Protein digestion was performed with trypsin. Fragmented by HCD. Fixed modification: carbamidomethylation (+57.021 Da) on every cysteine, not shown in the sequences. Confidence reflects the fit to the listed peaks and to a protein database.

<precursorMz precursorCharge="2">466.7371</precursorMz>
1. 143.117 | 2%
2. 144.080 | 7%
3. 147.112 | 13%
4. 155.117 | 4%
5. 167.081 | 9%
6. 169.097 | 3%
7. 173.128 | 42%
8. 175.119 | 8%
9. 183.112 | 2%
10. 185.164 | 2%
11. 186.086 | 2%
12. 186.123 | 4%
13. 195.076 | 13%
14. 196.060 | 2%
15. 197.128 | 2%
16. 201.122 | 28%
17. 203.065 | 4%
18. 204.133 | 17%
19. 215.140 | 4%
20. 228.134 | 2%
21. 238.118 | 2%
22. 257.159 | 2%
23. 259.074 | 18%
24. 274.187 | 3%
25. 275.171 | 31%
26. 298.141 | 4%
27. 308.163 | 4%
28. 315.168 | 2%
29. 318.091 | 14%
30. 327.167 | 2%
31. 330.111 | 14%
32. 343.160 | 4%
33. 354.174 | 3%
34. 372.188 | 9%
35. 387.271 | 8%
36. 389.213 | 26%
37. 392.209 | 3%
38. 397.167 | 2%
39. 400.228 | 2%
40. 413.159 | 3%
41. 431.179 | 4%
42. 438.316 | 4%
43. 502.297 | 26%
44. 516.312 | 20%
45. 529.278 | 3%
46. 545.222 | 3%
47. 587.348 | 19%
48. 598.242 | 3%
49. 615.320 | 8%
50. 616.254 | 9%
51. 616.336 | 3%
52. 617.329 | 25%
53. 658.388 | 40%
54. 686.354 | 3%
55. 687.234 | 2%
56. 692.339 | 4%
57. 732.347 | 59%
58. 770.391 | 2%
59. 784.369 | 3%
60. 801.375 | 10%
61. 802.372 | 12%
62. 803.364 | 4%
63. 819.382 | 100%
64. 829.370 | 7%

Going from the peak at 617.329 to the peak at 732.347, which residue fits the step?
Gap 115.018: aspartate (D), residue mass 115.027.

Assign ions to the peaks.
819.382 -> y8+ | 732.347 -> y7+ | 173.128 -> a2+ | 275.171 -> y3+ | 201.122 -> b2+ | 502.297 -> y5+ | 389.213 -> y4+ | 617.329 -> y6+ | 204.133 -> y2+ | 318.091 -> internal-SDD | 147.112 -> y1+ | 801.375 -> y8-H2O+ | 372.188 -> y4-NH3+ | 431.179 -> b4+ | 203.065 -> internal-SD | 186.123 -> y2-H2O+ | 298.141 -> b3-H2O+ | 343.160 -> internal-DLN | 257.159 -> y3-H2O+ | 186.086 -> internal-NA | 183.112 -> b2-H2O+ | 228.134 -> internal-LN

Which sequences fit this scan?
1. LSDDLNAGK 0.99

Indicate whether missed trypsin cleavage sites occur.
It has none.

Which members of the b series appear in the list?
b2 and b4.

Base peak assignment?
The m/z 819.382 peak is y8+, meaning the last 8 residues (SDDLNAGK), charge 1+.